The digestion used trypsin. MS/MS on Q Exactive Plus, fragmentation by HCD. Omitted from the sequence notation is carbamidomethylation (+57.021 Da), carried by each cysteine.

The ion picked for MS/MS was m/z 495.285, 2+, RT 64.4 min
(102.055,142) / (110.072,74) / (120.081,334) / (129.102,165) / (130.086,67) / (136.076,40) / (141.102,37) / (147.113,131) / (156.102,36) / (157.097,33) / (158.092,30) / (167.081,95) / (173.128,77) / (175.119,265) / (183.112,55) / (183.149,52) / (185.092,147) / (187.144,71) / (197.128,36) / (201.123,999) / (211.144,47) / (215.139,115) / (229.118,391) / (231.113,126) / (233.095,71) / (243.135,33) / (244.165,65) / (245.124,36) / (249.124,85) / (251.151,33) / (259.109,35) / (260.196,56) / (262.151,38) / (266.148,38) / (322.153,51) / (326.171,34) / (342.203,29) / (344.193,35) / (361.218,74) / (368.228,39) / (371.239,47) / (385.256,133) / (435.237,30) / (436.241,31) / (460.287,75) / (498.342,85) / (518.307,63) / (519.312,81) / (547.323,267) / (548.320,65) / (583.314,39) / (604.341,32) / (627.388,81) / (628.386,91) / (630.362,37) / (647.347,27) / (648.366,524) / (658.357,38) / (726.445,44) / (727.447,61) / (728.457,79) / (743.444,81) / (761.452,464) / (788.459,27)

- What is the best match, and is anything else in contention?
  DILTSVVSR
Confidence: near certain

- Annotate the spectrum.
  a2 (201.123) | y6 (648.366) | y7 (761.452) | b2 (229.118) | y5 (547.323) | y1 (175.119) | int. LT (215.139) | y7-H2O (743.444) | y4 (460.287) | y3 (361.218) | int. LT-CO (187.144) | y2 (262.151) | y6-H2O (630.362) | int. LT-H2O (197.128) | y2-NH3 (245.124) | y3-NH3 (344.193) | y1-NH3 (158.092) | b3 (342.203)

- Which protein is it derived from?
  Transcriptional adapter 1 (TADA1, Q96BN2), residues 185 to 193.

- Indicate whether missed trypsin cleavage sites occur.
  None present.

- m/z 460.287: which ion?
  m/z 460.287 is labelled y4, which refers to the last 4 residues (VVSR), charge 1+.

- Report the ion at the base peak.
  At m/z 201.123: a2, corresponding to the first 2 residues (DI), charge 1+, minus CO.